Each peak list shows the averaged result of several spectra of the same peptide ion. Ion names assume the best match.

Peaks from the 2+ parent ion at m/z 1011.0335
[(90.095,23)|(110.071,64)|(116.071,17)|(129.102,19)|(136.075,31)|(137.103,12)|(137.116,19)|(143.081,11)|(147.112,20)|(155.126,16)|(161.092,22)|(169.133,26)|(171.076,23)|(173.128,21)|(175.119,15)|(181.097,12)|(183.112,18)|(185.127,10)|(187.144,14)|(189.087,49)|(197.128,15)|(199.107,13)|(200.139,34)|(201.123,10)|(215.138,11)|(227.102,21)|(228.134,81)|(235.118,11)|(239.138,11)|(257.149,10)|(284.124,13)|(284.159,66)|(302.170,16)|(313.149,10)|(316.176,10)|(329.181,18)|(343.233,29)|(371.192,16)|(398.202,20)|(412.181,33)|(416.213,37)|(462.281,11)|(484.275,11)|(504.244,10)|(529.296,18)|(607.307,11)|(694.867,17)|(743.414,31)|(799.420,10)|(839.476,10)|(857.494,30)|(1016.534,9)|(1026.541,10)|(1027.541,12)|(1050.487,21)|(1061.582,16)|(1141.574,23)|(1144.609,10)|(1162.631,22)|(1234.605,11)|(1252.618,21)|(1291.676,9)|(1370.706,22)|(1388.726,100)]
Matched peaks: 147.112 -> y1+ | 343.233 -> y3+ | 799.420 -> b7+ | 1027.541 -> b9+ | 129.102 -> y1-H2O+ | 462.281 -> y4-H2O+ | 110.071 -> immonium H
Putative IDs: {"RNMINVALN[+0.9840]N[+0.9840]GTLQHPVK": "50%", "something unlisted": "50%"}

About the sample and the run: The sample was prepared from Escherichia coli. Peptide fragmentation: HCD.